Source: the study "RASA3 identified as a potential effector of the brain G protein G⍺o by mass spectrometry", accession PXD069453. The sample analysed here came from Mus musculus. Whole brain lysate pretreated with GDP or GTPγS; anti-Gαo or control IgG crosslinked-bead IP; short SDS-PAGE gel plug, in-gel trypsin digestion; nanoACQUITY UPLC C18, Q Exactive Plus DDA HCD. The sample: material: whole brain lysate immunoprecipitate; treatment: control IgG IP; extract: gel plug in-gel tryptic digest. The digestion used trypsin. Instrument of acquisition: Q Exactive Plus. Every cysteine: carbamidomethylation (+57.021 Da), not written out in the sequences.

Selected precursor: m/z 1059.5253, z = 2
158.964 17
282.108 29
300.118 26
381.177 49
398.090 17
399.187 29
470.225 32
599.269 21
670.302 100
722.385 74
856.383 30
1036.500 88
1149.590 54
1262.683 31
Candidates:
- (+26)-DASVAEAWLLGQEPYLSSR, probability 0.90
Modified residues: an acetaldehyde adduct on the N-terminus | Theoretical neutral mass: 2117.0429 Da | Explained intensity: 94% | Organism: Mus musculus | Neutral mass: 2117.036 Da
Explained peaks: b3-18 at 282.108; b3 at 300.118; b4-18 at 381.177; b4 at 399.187; b5 at 470.225; b6 at 599.269; b7 at 670.302; y6 at 722.385; b8 at 856.383; y9 at 1036.500; y10 at 1149.590; y11 at 1262.683